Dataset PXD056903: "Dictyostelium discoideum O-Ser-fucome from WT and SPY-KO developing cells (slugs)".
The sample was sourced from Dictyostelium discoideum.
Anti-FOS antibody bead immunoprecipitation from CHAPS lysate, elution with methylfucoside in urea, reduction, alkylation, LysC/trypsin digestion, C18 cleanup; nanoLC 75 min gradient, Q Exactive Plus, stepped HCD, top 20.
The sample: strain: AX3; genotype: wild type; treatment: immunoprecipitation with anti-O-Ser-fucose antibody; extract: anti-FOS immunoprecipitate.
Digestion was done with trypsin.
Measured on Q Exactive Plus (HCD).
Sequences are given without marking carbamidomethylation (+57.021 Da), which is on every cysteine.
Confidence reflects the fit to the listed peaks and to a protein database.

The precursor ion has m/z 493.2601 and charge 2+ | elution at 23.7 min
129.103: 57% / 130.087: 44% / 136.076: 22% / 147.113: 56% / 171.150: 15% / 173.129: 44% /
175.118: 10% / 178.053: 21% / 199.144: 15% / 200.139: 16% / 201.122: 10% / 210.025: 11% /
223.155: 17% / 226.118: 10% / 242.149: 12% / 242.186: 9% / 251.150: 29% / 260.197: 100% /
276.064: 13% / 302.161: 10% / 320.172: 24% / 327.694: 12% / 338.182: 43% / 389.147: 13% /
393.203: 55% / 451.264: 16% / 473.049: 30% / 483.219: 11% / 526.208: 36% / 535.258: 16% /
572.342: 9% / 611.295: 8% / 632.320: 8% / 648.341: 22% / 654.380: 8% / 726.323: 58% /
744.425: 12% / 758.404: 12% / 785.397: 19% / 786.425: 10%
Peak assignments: [(147.113, "y1"), (260.197, "y2"), (535.258, "y4"), (648.341, "y5"), (785.397, "y6"), (393.203, "y6²⁺"), (201.122, "b2"), (338.182, "b3"), (451.264, "b4"), (611.295, "b5"), (726.323, "b6"), (129.103, "y1-H2O"), (130.087, "y1-NH3"), (242.186, "y2-H2O"), (320.172, "b3-H2O"), (173.129, "a2"), (223.155, "internal LH-CO"), (251.150, "internal LH"), (276.064, "internal CD"), (389.147, "internal LCD"), (526.208, "internal HLCD")]
Matches:
* SLHLCDIK (prob. 99%)
PTMs: only the fixed ones
Explained intensity: 73%
Cleavages seen: 6 of 7
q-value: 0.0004
Observed mass: 984.506 Da